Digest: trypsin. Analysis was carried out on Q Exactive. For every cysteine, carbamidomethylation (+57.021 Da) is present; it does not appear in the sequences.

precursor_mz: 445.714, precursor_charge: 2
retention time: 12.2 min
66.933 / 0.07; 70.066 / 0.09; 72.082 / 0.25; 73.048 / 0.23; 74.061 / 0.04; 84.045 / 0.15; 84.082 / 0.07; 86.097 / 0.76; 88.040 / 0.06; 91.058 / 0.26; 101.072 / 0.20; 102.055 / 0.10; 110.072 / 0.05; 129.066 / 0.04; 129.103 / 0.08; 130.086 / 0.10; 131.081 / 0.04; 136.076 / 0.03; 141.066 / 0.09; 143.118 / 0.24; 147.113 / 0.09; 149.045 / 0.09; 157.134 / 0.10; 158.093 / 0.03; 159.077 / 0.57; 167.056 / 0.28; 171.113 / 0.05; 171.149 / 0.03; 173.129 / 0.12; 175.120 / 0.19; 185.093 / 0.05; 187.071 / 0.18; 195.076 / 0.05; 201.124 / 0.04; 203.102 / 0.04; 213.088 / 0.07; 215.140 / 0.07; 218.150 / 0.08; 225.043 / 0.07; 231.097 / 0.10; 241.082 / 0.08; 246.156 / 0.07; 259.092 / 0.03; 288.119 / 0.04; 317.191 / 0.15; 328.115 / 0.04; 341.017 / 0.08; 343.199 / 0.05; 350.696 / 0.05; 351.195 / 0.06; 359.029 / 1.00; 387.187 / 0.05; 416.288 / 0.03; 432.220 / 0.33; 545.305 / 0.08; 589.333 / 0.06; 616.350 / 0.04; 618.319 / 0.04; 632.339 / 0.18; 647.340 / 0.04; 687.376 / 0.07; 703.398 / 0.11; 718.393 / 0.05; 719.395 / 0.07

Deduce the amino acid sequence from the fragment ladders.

A neutral mass of 889.413 Da follows from the precursor at m/z 445.714 with charge 2+.

y series read C-terminus first; origin at water plus a proton (19.018):
y1 175.120: +156.102 = R
y2 246.156: +71.036 = A
y3 317.191: +71.035 = A
y4 432.220: +115.029 = D
y5 545.305: +113.085 = L/I
y6 632.339: +87.034 = S
From the final y ion to the whole peptide (MH+): 258.08 = tentatively E + E

So far the sequence reads [258.08 Da]SLDAAR, with masses in place of the unread parts. Each L may be isoleucine.

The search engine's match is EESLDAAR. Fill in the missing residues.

EE accounts for the 258.08 gap (calc. 258.085).
Its calculated mass is 889.414 Da, and the precursor gives 889.413.

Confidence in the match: 0.99
Ion assignments:
| m/z | ion |
|---|---|
| 86.10 | imm L/I |
| 432.22 | y4 |
| 175.12 | y1 |
| 632.34 | y6 |
| 317.19 | y3 |
| 84.05 | imm E-H2O |
| 102.06 | a1 |
| 231.10 | a2 |
| 545.31 | y5 |
| 241.08 | b2-H2O |
| 246.16 | y2 |
| 88.04 | imm D |
| 387.19 | internal SLDA |
| 328.12 | b3-H2O |
| 259.09 | b2 |
| 158.09 | y1-NH3 |